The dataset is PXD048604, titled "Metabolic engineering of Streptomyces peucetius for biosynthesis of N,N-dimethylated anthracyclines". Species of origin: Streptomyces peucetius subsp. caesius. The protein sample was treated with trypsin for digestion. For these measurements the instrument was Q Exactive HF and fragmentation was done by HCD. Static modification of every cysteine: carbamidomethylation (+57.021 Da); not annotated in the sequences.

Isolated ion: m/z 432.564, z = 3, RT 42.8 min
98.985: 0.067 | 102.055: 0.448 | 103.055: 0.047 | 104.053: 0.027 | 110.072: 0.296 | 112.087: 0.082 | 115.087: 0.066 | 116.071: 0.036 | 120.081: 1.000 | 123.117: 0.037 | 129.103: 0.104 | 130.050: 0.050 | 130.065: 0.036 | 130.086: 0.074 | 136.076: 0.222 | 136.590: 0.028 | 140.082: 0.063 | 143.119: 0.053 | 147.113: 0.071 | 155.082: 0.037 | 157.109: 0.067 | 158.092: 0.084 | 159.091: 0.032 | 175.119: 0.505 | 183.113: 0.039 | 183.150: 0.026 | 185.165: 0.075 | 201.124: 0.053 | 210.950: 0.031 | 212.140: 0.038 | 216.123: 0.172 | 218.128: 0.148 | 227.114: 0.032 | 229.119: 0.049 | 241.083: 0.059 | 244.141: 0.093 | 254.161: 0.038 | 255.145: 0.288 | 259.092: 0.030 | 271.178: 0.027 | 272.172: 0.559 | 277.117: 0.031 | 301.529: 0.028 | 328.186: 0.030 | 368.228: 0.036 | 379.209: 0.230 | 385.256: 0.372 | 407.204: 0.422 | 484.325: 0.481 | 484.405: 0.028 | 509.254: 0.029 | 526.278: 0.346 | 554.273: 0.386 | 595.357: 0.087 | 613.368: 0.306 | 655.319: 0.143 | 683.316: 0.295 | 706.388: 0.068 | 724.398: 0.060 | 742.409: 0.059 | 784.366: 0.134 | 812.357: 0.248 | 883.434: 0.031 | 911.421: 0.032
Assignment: RSYFEEVLPR, very strong
Modified residues: none; Calculated monoisotopic mass: 1294.6670 Da; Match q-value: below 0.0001; Measured neutral mass: 1294.670 Da; Order taken from the database: R1-S2
Peak assignments:
98.985: 0.067 ? | 102.055: 0.448 E immonium | 103.055: 0.047 ? | 104.053: 0.027 ? | 110.072: 0.296 ? | 112.087: 0.082 R-NH3 immonium | 115.087: 0.066 ? | 116.071: 0.036 ? | 120.081: 1.000 F immonium | 123.117: 0.037 ? | 129.103: 0.104 ? | 130.050: 0.050 ? | 130.065: 0.036 ? | 130.086: 0.074 ? | 136.076: 0.222 Y immonium | 136.590: 0.028 y2++ | 140.082: 0.063 ? | 143.119: 0.053 ? | 147.113: 0.071 ? | 155.082: 0.037 ? | 157.109: 0.067 y1-H2O+ | 158.092: 0.084 y1-NH3+ | 159.091: 0.032 ? | 175.119: 0.505 y1+ | 183.113: 0.039 ? | 183.150: 0.026 ? | 185.165: 0.075 ? | 201.124: 0.053 int EV-CO | 210.950: 0.031 ? | 212.140: 0.038 ? | 216.123: 0.172 ? | 218.128: 0.148 ? | 227.114: 0.032 b2-NH3+ | 229.119: 0.049 int EV | 241.083: 0.059 int EE-H2O | 244.141: 0.093 b2+ | 254.161: 0.038 y2-H2O+ | 255.145: 0.288 y2-NH3+ | 259.092: 0.030 int EE | 271.178: 0.027 ? | 272.172: 0.559 y2+ | 277.117: 0.031 int FE | 301.529: 0.028 ? | 328.186: 0.030 ? | 368.228: 0.036 y3-NH3+ | 379.209: 0.230 a3+ | 385.256: 0.372 y3+ | 407.204: 0.422 b3+ | 484.325: 0.481 y4+ | 484.405: 0.028 ? | 509.254: 0.029 ? | 526.278: 0.346 a4+ | 554.273: 0.386 b4+ | 595.357: 0.087 y5-H2O+ | 613.368: 0.306 y5+ | 655.319: 0.143 a5+ | 683.316: 0.295 b5+ | 706.388: 0.068 ? | 724.398: 0.060 y6-H2O+ | 742.409: 0.059 y6+ | 784.366: 0.134 a6+ | 812.357: 0.248 b6+ | 883.434: 0.031 a7+ | 911.421: 0.032 b7+